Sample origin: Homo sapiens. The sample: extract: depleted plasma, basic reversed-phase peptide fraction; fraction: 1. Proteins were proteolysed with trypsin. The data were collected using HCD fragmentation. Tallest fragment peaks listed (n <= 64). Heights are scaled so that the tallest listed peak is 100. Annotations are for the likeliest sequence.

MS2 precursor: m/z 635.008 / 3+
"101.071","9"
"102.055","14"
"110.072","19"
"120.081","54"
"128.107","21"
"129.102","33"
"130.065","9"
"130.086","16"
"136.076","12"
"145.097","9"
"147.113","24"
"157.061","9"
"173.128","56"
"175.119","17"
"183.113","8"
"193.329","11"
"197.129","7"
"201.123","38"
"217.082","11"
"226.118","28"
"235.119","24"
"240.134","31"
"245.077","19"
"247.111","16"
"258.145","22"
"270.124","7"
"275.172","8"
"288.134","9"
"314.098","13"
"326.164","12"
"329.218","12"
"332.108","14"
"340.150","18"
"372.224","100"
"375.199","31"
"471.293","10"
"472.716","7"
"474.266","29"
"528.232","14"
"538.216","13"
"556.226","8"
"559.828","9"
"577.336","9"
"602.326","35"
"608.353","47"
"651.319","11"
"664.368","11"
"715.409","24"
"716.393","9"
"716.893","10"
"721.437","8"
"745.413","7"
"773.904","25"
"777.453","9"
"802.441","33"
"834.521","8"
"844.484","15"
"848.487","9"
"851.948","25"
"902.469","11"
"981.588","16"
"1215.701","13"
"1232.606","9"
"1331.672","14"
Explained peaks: y1 147.11, y2 275.17, y3 372.22, y4 471.29, y5 608.35, y6 721.44, y7 834.52, y8 981.59, y9^2 559.83, y10 1215.70, y12^2 716.39, y13^2 773.90, y15^2 851.95, y16^2 902.47, b2 201.12, b3 258.15, y1-18 129.10, y1-17 130.09, b2-18 183.11, b3-18 240.13, a2 173.13, int VP 197.13, int DT 217.08, int PQ 226.12, int PH 235.12, int DTD-18 314.10, int DTD 332.11, int PHFIIH 745.41, imm. Q 101.07, imm. H 110.07, imm. F 120.08, y12^2 iso1 716.89
Candidate peptides:
- VTGVDTDPHFIIHVPQK (0.99)
Calculated mass: 1901.9999 Da
Share of listed intensity explained: 60%
Observed mass: 1902.002 Da
Stretches of unproven order: T6-D7